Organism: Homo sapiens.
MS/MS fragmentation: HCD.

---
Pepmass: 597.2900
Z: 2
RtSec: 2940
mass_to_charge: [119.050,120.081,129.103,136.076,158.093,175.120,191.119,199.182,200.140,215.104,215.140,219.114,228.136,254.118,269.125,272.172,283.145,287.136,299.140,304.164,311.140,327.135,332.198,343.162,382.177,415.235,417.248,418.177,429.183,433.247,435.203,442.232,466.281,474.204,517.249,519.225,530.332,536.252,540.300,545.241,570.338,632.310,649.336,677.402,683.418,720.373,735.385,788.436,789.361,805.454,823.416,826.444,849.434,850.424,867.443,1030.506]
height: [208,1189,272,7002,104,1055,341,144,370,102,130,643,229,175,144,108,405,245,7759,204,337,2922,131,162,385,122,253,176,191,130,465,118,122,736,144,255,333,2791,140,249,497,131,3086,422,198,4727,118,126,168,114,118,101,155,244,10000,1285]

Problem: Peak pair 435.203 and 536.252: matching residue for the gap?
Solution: Gap 101.049: threonine (T), residue mass 101.048.

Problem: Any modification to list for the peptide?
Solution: No.

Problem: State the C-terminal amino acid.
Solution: Arginine, written R.

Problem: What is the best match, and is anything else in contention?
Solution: YYFAITMER (99%)

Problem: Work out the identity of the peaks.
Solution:
120.081 → imm(F)
136.076 → imm(Y)
158.093 → y1-NH3
175.120 → y1
191.119 → internal-FA-CO
215.140 → internal-IT
219.114 → internal-FA
283.145 → internal-YF-CO
287.136 → y2-NH3
299.140 → a2
304.164 → y2
311.140 → internal-YF
327.135 → b2
332.198 → internal-FAI
382.177 → internal-YFA
418.177 → y3-NH3
433.247 → internal-FAIT
435.203 → y3
474.204 → b3
517.249 → a4
519.225 → y4-NH3
536.252 → y4
545.241 → b4
632.310 → y5-NH3
649.336 → y5
720.373 → y6
849.434 → y7-H2O
867.443 → y7
1030.506 → y8

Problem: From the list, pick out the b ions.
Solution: b2, b3 and b4.